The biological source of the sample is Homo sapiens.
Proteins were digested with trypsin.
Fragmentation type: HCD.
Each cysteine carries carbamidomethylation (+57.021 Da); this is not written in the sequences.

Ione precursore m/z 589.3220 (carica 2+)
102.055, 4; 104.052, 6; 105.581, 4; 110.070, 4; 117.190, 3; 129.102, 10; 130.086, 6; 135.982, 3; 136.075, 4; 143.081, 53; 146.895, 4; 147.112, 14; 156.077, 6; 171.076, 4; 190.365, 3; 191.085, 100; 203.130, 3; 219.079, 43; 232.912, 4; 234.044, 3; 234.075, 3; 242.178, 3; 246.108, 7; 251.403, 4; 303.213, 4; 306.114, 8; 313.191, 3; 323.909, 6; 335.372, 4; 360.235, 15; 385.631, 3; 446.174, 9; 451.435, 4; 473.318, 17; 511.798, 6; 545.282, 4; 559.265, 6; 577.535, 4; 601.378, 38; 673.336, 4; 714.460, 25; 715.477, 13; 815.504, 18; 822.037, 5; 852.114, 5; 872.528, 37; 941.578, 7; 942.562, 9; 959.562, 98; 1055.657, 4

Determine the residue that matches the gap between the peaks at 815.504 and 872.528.
The difference is 57.024, which corresponds to glycine (G), residue mass 57.021.

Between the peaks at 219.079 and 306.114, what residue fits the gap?
They sit 87.035 apart, and that matches serine (S) (residue mass 87.032).

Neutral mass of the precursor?
1176.629 Da, calculated as (m/z − 1.00728) × 2.

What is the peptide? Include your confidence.
SMSGTIQLGRK
ID confidence: 99%

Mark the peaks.
191.085 a2, 959.562 y9, 219.079 b2, 601.378 y5, 872.528 y8, 714.460 y6, 815.504 y7, 473.318 y4, 360.235 y3, 147.112 y1, 129.102 y1-H2O, 306.114 b3, 246.108 internal SGT, 104.052 Imm-M, 130.086 y1-NH3, 303.213 y2

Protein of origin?
Vesicle transport protein SEC20 (BNIP1, Q12981), residues 179 to 189.

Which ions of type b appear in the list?
b2 and b3.